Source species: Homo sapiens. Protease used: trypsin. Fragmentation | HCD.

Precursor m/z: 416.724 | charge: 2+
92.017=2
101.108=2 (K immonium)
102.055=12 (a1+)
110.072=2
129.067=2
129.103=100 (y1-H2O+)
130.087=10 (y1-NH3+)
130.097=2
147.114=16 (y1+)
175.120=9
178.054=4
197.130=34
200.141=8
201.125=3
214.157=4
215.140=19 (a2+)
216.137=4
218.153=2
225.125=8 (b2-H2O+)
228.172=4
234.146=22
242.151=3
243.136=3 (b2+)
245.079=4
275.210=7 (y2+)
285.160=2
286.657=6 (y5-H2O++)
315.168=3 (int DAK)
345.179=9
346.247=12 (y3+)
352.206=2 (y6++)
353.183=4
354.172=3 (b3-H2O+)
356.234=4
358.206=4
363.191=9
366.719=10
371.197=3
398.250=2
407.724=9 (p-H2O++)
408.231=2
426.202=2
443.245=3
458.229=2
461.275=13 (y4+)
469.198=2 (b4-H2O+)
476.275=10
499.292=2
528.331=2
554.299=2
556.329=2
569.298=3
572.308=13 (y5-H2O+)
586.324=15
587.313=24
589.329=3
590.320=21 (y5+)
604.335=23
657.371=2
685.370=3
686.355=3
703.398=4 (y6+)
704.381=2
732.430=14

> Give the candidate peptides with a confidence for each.
ELEDAKK (prob. 0.99)
Looks chimeric with: KVGALESK/2 at m/z 416.25, with 228.172 (b2+), 234.146 (y2+), 356.234 (b4+), 363.191 (y3+), 476.275 (y4+), 604.335 (y6+)